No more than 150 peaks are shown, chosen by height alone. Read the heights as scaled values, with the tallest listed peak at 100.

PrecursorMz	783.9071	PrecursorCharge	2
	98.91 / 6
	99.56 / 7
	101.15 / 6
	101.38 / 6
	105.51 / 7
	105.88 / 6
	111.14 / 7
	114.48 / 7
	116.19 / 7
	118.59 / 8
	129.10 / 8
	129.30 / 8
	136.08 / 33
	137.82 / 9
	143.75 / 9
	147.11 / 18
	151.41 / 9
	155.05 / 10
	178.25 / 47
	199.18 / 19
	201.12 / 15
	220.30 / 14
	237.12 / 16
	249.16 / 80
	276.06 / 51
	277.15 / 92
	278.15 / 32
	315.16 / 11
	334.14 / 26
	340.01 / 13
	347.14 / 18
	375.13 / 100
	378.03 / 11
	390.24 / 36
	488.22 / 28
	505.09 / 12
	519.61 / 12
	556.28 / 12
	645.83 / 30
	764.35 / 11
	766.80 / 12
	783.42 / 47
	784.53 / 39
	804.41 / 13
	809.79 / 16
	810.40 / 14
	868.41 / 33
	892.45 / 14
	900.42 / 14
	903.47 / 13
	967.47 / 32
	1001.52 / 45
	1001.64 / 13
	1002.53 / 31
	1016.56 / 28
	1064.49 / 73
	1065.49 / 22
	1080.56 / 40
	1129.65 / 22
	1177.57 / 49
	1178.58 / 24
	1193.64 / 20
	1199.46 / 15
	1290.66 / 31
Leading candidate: YLILGDEKELDMK
Reliability: 99%
Elemental formula: C70H115N15O23S | Calculated monoisotopic mass: 1565.8011 Da | Explained intensity: 37% | Bonds covered: 7 of 12 | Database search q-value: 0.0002
Fragment ions:
147.11	y1
278.15	y2
892.45	y7
1064.49	y9
1177.57	y10
1290.66	y11
645.83	y11²⁺
277.15	b2
390.24	b3
804.41	b7
129.10	y1-H2O
249.16	a2
136.08	Imm-Y
1065.49	y9 isotope
1178.58	y10 isotope
Likely also present: C(+57.02)DVILVSDTSM(+15.99)IAK (2+), giving b2 276.06, b3 375.13, b4 488.22, y8 868.41, y9 967.47, y10 1080.56, y11 1193.64

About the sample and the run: The material is from Prevotella intermedia ATCC 25611 = DSM 20706. Sample conditions: strain: ATCC 25611. The proteins underwent trypsin digestion. The data come from Orbitrap Fusion Lumos.